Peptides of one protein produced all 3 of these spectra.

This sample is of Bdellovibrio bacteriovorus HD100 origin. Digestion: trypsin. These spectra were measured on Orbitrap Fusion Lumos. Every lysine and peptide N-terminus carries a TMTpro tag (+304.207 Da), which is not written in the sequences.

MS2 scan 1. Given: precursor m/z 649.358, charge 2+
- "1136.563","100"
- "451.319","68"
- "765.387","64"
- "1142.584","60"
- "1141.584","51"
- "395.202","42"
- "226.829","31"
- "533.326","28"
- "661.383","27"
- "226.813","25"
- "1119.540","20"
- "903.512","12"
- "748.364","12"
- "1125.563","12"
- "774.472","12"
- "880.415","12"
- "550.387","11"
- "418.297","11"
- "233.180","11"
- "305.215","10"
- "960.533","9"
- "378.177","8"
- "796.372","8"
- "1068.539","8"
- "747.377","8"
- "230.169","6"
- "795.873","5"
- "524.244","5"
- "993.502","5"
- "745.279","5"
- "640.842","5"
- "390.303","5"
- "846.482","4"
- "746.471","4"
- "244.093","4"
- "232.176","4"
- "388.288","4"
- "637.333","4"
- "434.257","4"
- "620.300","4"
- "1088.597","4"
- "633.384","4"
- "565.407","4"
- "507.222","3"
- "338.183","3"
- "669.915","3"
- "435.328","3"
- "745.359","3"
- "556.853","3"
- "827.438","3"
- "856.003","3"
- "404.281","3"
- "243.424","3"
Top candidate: LDQIEGYR (prob. 0.99)
Assigned peaks: cleaved tag at 305.215 | y2 at 338.183 | y3-NH3 at 378.177 | a1 at 390.303 | y3 at 395.202 | b1 at 418.297 | y4-NH3 at 507.222 | y4 at 524.244 | b2 at 533.326 | y5-NH3 at 620.300 | a3 at 633.384 | y5 at 637.333 | prec-NH3²⁺ at 640.842 | b3 at 661.383 | a4 at 746.471 | y6-H2O at 747.377 | y6-NH3 at 748.364 | y6 at 765.387 | b4 at 774.472 | y7 at 880.415 | b5 at 903.512 | b6 at 960.533

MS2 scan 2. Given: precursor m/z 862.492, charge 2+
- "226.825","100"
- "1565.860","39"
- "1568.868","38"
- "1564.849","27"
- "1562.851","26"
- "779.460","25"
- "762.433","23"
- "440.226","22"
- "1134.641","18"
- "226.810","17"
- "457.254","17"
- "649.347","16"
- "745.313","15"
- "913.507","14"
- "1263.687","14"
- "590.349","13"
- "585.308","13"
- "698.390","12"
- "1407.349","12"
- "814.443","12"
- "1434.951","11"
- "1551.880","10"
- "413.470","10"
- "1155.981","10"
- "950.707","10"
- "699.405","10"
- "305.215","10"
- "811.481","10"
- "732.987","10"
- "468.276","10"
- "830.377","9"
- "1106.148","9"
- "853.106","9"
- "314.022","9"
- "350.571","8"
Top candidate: GVEHSVILGAPGQR (prob. 0.99)
Assigned peaks: cleaved tag at 305.215 | y4-NH3 at 440.226 | y4 at 457.254 | y6 at 585.308 | b3 at 590.349 | y7 at 698.390 | y8 at 811.481 | b5 at 814.443 | b6 at 913.507 | y11 at 1134.641 | y12 at 1263.687

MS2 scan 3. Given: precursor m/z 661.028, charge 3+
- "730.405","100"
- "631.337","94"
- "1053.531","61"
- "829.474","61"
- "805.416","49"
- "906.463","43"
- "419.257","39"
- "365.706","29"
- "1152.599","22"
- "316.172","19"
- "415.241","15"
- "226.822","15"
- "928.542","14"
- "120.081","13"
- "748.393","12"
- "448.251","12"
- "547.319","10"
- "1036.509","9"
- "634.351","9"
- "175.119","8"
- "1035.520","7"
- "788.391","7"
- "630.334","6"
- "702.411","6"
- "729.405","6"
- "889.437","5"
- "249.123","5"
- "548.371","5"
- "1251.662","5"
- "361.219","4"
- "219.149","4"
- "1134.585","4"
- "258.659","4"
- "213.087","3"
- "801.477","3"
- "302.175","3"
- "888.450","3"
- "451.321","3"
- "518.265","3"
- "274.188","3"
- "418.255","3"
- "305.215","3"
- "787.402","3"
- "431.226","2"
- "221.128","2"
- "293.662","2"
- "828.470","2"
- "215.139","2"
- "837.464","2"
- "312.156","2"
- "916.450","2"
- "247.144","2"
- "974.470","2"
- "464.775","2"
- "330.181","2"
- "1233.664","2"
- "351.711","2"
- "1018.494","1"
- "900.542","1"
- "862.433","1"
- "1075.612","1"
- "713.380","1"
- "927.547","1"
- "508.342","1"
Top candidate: NPDVVVFTGNSVSSVR (prob. 0.99)
Assigned peaks: immonium F at 120.081 | y1 at 175.119 | PD internal at 213.087 | VF-CO internal at 219.149 | FT-CO internal at 221.128 | VF internal at 247.144 | FT internal at 249.123 | y2 at 274.188 | cleaved tag at 305.215 | PDV internal at 312.156 | y3 at 361.219 | b1 at 419.257 | y4-NH3 at 431.226 | y4 at 448.251 | y10-H2O²⁺ at 518.265 | y5 at 547.319 | b3 at 631.337 | y6 at 634.351 | a4 at 702.411 | b4-NH3 at 713.380 | b4 at 730.405 | y7 at 748.393 | y8-H2O at 787.402 | y8-NH3 at 788.391 | a5 at 801.477 | y8 at 805.416 | b5 at 829.474 | y9-H2O at 888.450 | y9-NH3 at 889.437 | a6 at 900.542 | y9 at 906.463 | b6 at 928.542 | y10-H2O at 1035.520 | y10-NH3 at 1036.509 | y10 at 1053.531 | b7 at 1075.612 | y11-H2O at 1134.585 | y11 at 1152.599 | y12 at 1251.662

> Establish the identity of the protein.
PhoD-like phosphatase metallophosphatase domain-containing protein (Bd2384, Q6MKK4).

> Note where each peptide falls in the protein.
NPDVVVFTGNSVSSVR (86-101), LDQIEGYR (114-121), GVEHSVILGAPGQR (174-187).

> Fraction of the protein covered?
They cover 10% of the protein, 38 of its 367 residues.